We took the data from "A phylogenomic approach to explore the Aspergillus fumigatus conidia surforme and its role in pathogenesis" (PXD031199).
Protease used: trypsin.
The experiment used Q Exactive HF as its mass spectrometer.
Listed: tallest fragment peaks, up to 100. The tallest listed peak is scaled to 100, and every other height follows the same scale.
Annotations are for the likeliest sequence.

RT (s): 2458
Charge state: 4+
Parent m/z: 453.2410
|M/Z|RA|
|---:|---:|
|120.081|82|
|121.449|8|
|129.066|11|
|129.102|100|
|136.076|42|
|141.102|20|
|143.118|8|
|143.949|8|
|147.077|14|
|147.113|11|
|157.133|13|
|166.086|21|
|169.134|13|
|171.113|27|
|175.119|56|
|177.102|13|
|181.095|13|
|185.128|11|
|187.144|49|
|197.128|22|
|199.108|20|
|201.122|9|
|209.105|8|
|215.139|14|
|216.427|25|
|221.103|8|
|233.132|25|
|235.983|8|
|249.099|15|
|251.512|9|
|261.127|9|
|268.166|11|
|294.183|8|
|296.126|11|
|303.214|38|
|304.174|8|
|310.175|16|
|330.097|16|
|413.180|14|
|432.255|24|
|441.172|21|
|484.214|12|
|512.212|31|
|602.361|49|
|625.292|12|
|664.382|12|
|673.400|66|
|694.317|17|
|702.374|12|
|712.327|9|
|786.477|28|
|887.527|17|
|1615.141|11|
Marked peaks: 175.119 = y1+, 303.214 = y2+, 432.255 = y3+, 602.361 = y5+, 673.400 = y6+, 786.477 = y7+, 887.527 = y8+, 441.172 = b4+, 512.212 = b5+, 625.292 = b6+, 712.327 = b7+, 694.317 = b7-H2O+, 147.077 = a2+, 413.180 = a4+, 484.214 = a5+
Likeliest peptide: SSEHAISNPTLAGIEKR
Match probability: 99%
Calculated mass: 1808.9381 Da
Precursor error: -1.8 ppm
Measured neutral mass: 1808.935 Da
Cleavage: one end was not made by the enzyme
Stretches of unproven order: S1-H4, N8-P9, G13-I14